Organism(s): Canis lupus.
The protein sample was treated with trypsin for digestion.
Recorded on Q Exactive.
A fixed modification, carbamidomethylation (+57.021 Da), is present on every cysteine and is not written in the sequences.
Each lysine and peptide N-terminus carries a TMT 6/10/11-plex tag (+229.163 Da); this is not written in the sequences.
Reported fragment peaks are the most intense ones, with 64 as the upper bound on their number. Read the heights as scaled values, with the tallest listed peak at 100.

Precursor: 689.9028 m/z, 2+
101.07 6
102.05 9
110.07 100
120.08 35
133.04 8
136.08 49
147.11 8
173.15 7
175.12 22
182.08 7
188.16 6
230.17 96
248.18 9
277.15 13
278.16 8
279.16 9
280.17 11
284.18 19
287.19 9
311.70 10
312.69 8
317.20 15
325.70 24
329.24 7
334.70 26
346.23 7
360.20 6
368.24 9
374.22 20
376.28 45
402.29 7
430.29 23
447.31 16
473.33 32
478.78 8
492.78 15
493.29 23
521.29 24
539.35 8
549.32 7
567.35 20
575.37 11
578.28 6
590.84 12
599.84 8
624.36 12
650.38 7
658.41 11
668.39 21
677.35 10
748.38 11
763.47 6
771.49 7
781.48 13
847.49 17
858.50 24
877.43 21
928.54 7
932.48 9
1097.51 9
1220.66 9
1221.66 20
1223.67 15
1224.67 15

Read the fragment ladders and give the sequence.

From precursor m/z 689.9028 and charge 2+, the neutral mass comes to 1377.791 Da.

The y ladder begins at 19.018 (water plus a proton) and is read from the C-terminus:
y1 376.28: +357.26 = K(+229.16)
y2 447.31: +71.03 = A
y3 575.37: +128.06 = Q
y5 858.50: +283.13 = a mass that would fit P + W
From the final y ion to the whole peptide (MH+): 520.30 = a mass that would fit Q + Y, after taking off the terminal +229.16

b ladder from the N-terminus, baseline proton = 1.007:
b1 287.19: +286.18 = G with the terminal +229.16
b2 374.22: +87.03 = S
b3 521.29: +147.07 = F
b? 932.48: +411.19 = a stretch of undetermined residues
Step from the final b ion to the whole peptide (MH+ - H2O): 428.31 = a mass that would fit A + K(+229.16)

Combined: GSF[gap 283.13]QAK. These steps give only the mass of each gap.

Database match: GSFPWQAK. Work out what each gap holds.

PW weighs 283.132, for the gap of 283.13.
Its calculated mass is 1377.781 Da, and the precursor gives 1377.791.

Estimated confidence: fairly confident
Matched peaks:
Q immonium: 101.07
F immonium: 120.08
cleaved tag: 230.17
b1: 287.19
a2: 346.23
b2: 374.22
y1: 376.28
y2-NH3: 430.29
y2: 447.31
a3: 493.29
b3: 521.29
y3: 575.37
y5: 858.50
b6: 932.48